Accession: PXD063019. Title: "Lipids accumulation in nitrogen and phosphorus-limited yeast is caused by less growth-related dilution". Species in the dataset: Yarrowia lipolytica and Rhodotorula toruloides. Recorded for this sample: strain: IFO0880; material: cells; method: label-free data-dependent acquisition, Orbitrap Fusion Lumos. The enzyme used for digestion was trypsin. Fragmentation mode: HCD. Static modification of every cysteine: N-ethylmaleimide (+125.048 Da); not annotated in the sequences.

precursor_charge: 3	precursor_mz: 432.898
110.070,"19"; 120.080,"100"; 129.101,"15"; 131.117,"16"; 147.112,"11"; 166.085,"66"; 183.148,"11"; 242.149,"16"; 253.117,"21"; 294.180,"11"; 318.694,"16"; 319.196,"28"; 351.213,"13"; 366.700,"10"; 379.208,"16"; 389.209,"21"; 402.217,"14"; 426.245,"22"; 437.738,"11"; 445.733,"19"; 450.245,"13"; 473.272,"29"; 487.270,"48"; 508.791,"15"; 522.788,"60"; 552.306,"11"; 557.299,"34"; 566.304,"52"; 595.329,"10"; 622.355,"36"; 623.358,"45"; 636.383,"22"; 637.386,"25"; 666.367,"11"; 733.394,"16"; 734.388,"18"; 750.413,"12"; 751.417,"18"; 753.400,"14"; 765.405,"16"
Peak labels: imm(H) = 110.070, imm(F) = 120.080, y1 = 166.085, b3 = 242.149, y2 = 253.117, a4 = 351.213, b4 = 379.208, b8^2 = 389.209, b9^2 = 437.738, b5 = 450.245, b10^2 = 487.270, b11^2 = 522.788, b12-H2O^2 = 557.299, b12^2 = 566.304
Likeliest peptide: AGLHAGNRPVASF
Certainty: 0.99
PTMs: none | Formula: C57H89N19O16 | Theoretical neutral mass: 1295.6735 Da | Share of listed intensity explained: 51% | Cleavages seen: 8 of 12 | Measured neutral mass: 1295.672 Da | Stretches of unproven order: A1-L3, G6-R8